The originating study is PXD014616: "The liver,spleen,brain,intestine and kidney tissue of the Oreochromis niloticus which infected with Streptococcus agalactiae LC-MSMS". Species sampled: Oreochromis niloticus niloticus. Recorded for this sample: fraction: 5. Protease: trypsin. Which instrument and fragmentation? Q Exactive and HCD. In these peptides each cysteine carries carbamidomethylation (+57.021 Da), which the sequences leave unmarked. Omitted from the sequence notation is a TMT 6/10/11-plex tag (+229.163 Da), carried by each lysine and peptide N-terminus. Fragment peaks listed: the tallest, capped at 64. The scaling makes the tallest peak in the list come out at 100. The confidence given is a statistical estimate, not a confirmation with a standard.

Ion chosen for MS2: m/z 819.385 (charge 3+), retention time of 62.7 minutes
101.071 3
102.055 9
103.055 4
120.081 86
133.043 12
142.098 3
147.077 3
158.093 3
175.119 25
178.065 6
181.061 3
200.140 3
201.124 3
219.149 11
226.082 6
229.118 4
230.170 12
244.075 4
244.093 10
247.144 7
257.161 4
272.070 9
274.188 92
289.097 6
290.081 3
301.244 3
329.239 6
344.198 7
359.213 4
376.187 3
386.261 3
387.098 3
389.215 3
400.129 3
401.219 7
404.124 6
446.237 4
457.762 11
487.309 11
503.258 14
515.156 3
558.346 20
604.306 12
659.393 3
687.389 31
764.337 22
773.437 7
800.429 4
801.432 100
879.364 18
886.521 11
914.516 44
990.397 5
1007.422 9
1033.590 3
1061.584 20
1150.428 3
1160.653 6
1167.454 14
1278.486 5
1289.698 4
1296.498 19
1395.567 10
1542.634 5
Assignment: VGTAENIFVECQDCTGGDVR
P(correct): 99%
Runners-up: nothing close
Calculated monoisotopic mass: 2455.1311 Da
Matched intensity: 92%
Bonds covered: 19 of 19
From protein: Complement component c3a, duplicate 5 (LOC100692186, A0A669EU04)
Location: 27-46
Organism: Oreochromis niloticus
Neutral mass: 2455.133 Da
Order not fixed by the main ion series: none
Fragment annotation: y1 at 175.119, y2 at 274.188, y3 at 389.215, y4 at 446.237, y5 at 503.258, y6 at 604.306, y7 at 764.337, y8 at 879.364, y9 at 1007.422, y10 at 1167.454, y11 at 1296.498, y12 at 1395.567, y13 at 1542.634, b1 at 329.239, b2 at 386.261, b3 at 487.309, b4 at 558.346, b5 at 687.389, b6 at 801.432, b7 at 914.516, b8 at 1061.584, b9 at 1160.653, b10 at 1289.698, y1-NH3 at 158.093, y2-NH3 at 257.161, y9-NH3 at 990.397, y10-NH3 at 1150.428, y11-H2O at 1278.486, a1 at 301.244, a5 at 659.393, a6 at 773.437, a7 at 886.521, a8 at 1033.590, internal VE-CO at 201.124, internal FV-CO at 219.149, internal EN-H2O at 226.082, internal VE at 229.118, internal EN at 244.093, internal FV at 247.144, internal EC-H2O at 272.070, internal CQ at 289.097, internal EC at 290.081, internal FVE at 376.187, internal CQD at 404.124, immonium Q at 101.071, immonium E at 102.055, immonium F at 120.081, immonium C(cam) at 133.043, intact tag at 230.170